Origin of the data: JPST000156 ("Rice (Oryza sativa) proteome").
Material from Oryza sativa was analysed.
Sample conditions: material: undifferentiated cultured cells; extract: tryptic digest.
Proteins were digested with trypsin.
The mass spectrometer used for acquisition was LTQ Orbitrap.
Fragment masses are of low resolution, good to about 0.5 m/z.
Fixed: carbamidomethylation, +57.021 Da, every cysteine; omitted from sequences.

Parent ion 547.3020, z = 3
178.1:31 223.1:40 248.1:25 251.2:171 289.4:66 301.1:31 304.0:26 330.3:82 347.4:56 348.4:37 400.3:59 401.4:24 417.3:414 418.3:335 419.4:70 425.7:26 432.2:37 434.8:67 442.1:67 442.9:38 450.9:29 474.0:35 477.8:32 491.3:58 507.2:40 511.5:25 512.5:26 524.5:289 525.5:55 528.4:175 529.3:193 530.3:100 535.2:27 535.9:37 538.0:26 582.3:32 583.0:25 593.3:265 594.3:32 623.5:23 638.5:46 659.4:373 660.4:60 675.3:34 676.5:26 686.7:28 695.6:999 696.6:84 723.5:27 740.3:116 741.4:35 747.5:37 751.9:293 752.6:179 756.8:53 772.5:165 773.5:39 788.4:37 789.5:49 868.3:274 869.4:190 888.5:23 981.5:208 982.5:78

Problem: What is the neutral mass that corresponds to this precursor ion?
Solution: First m/z − 1.00728, then × 3: 1638.884 Da.

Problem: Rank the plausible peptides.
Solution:
  HLNLDFQLLEGGRK [almost certain]

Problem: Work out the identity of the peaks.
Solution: 251.2 -> b2, 330.3 -> y6²⁺, 400.3 -> y4-NH3, 417.3 -> y4, 434.8 -> b7²⁺, 450.9 -> y8²⁺, 491.3 -> b8²⁺, 524.5 -> y9²⁺, 529.3 -> y5-NH3, 593.3 -> b5, 594.3 -> b5 M+1, 638.5 -> y11²⁺, 659.4 -> y6, 660.4 -> y6 M+1, 695.6 -> y12²⁺, 740.3 -> b6, 741.4 -> b6 M+1, 747.5 -> b13²⁺, 751.9 -> y13²⁺, 772.5 -> y7, 773.5 -> y7 M+1, 868.3 -> b7, 869.4 -> b7 M+1, 981.5 -> b8, 982.5 -> b8 M+1

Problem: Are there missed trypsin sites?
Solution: Yes: after R13 (1 in all).

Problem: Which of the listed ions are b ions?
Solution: b2, b5, b6, b7, b8 and b13.